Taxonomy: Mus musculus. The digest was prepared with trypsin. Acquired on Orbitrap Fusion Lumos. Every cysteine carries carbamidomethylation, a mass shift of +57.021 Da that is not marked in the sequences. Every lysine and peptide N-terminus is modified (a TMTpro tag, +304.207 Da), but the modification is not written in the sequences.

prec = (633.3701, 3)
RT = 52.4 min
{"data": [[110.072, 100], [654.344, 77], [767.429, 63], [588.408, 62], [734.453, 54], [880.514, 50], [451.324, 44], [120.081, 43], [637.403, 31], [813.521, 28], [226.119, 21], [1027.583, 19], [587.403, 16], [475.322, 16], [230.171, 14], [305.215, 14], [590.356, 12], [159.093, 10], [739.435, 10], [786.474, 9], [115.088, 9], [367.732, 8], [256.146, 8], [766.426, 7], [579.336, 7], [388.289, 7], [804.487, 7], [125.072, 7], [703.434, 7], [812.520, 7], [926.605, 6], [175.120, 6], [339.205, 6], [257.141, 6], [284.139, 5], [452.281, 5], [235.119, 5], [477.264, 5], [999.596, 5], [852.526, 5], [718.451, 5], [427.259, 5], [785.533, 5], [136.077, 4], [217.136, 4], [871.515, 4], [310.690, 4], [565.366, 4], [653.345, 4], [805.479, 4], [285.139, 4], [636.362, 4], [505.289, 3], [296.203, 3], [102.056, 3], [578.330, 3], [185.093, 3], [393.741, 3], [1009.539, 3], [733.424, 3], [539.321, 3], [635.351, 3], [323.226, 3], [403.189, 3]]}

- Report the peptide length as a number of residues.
  10 residues long.

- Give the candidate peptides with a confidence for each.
  FSDIIFHPWK
Match confidence: 0.99

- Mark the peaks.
  110.072 (H immonium); 654.344 (b3); 767.429 (b4); 734.453 (y3); 880.514 (b5); 451.324 (y1); 120.081 (F immonium); 637.403 (y2); 1027.583 (b6); 305.215 (cleaved tag); 159.093 (W immonium); 739.435 (a4); 367.732 (y3^2); 256.146 (internal PW-CO); 284.139 (internal PW); 452.281 (b1); 235.119 (internal HP); 871.515 (y4); 310.690 (y2-NH3^2); 539.321 (b2)

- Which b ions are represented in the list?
  b1, b2, b3, b4, b5 and b6.